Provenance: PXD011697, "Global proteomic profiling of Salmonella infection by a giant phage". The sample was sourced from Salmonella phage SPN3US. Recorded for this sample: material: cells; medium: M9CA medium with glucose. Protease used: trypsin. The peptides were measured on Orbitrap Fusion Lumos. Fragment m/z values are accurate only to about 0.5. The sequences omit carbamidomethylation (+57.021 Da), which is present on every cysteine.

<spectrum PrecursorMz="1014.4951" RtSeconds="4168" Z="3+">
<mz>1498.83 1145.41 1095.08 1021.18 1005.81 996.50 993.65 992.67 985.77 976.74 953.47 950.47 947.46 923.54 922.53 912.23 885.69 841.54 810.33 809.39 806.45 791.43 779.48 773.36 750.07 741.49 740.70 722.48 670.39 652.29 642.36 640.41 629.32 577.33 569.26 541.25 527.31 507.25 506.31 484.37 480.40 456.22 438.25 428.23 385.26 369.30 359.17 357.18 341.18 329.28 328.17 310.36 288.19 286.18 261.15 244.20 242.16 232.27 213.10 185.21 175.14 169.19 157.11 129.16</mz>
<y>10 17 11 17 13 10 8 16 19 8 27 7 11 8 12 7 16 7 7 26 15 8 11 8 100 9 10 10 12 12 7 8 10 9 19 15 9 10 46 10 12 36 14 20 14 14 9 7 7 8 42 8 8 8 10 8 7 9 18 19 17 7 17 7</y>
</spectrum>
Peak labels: 157.11 = y1-18 or a2, 175.14 = y1, 185.21 = b2, 232.27 = y2, 369.30 = y3, 506.31 = y4, 507.25 = y4 iso1, 541.25 = a6, 569.26 = b6, 629.32 = y11(2+), 640.41 = b7, 722.48 = y6, 750.07 = y14(2+), 791.43 = y7-18, 806.45 = y15(2+), 809.39 = y7, 810.33 = y7 iso1, 885.69 = y17(2+), 922.53 = y8, 923.54 = y8 iso1, 953.47 = y28(3+), 976.74 = y19-18(2+) or y29(3+), 985.77 = y19(2+), 1021.18 = y20(2+), 1145.41 = y22(2+), 1498.83 = y14
Best match: IAPDDGALTFAAESALPGSPTHISTDHHGR, 99%
Modifications: none
Elemental formula: C131H201N39O45
Calculated mass: 3040.4639 Da
Mass error: -0.1 ppm
Observed mass: 3040.463 Da